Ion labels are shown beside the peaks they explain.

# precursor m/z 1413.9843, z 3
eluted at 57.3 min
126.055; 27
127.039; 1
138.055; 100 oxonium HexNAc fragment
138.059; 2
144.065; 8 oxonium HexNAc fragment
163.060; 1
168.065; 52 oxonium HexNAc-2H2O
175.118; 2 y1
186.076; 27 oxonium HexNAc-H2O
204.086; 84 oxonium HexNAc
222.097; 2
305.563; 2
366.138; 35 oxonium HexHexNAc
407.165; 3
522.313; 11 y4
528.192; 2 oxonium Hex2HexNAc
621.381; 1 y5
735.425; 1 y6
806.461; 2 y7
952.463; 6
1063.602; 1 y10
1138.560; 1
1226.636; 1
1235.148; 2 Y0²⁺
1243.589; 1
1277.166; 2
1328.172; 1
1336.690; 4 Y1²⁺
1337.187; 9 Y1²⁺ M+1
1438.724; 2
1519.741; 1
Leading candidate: LGLSFNSITVMENGSLANVPHLR plus an N-glycan near 1769 Da; its composition is open, taking the precursor as the M+2 isotope peak [90%]
Observed mass: 4238.931 Da

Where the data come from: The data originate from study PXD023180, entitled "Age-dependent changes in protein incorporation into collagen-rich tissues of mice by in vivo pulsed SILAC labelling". The origin of the sample is Mus musculus. Recorded for this sample: treatment: pulsed SILAC heavy lysine diet. The sample was digested using trypsin. Fragmentation was done with HCD.